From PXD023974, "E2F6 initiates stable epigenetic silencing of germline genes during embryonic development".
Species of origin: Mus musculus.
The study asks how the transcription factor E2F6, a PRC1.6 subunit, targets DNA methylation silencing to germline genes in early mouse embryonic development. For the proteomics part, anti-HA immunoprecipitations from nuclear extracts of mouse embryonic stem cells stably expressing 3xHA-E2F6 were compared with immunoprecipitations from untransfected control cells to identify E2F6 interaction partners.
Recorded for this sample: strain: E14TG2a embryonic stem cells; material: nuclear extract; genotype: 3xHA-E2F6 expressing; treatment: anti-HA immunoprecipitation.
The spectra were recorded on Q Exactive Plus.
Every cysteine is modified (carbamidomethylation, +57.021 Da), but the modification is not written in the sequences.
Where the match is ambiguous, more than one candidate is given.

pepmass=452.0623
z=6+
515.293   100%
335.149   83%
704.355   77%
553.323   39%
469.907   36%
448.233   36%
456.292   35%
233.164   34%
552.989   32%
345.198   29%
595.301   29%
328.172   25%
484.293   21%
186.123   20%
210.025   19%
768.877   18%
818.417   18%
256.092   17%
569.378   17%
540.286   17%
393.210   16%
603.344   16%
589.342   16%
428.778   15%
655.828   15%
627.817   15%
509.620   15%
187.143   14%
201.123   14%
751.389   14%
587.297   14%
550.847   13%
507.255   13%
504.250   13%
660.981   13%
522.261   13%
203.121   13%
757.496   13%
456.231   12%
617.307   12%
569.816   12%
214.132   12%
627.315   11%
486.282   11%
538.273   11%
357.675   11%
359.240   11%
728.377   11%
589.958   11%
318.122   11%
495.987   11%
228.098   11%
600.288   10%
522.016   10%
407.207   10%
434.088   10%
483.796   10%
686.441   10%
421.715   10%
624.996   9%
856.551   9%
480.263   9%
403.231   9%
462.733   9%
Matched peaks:
y2: 335.149
y3: 448.233
y4: 595.301
y6: 751.389
y9^2: 587.297
y10^2: 655.828
y11^2: 704.355
y11^3: 469.907
y12^2: 768.877
y13^2: 818.417
b2: 214.132
b3: 328.172
b4: 456.231
b6: 600.288
b7: 728.377
b8^2: 421.715
y2-17: 318.122
b9-17^2: 462.733
Hits:
1. RGNQSGKNVMVEPHRHEGVFICR: 99%
Formula: C113H183N41O33S2 | Error: -1.5 ppm | Matched intensity: 36% | Bond coverage: 15 of 22 | Protein: rRNA 2'-O-methyltransferase fibrillarin (Fbl, P35550) | Species: Mus musculus | Observed mass: 2706.330 Da | Order not shown by the fragments: R1-G2, S5-G6, V9-M10, R15-E17, G18-V19, C22-R23